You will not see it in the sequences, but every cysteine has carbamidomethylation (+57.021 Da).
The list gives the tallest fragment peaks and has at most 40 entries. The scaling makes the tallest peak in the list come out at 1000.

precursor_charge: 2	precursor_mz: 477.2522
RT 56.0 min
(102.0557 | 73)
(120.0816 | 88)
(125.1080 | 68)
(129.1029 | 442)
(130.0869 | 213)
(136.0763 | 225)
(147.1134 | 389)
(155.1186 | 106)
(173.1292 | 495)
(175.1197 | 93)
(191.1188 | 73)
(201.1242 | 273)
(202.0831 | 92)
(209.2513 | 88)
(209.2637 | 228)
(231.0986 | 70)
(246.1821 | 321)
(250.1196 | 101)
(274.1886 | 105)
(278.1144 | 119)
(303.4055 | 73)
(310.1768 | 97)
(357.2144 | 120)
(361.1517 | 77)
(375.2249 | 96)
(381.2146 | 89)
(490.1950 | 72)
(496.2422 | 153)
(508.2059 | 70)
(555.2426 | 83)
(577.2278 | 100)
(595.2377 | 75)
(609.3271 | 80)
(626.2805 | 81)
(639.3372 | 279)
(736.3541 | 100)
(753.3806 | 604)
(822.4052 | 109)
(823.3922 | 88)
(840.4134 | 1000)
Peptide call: LSNYTEVK
Probability: 99%
Mods: none | Molecular formula: C42H68N10O15 | Theoretical neutral mass: 952.4866 Da | Mass error: +3.4 ppm | Explained intensity: 74% | Backbone bonds with an ion: 6 of 7 | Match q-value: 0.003
Peak assignments:
mz,ion
147.1134,y1
246.1821,y2
375.2249,y3
639.3372,y5
753.3806,y6
840.4134,y7
201.1242,b2
129.1029,y1-H2O
130.0869,y1-NH3
357.2144,y3-H2O
736.3541,y6-NH3
822.4052,y7-H2O
823.3922,y7-NH3
173.1292,a2
202.0831,int SN
231.0986,int TE
250.1196,int NY-CO
278.1144,int NY
508.2059,int NYTE
102.0557,imm(E)
136.0763,imm(Y)

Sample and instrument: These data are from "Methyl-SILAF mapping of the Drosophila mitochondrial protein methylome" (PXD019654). The sample derives from Drosophila melanogaster. The protein sample was treated with trypsin for digestion. Fragmentation mode: HCD.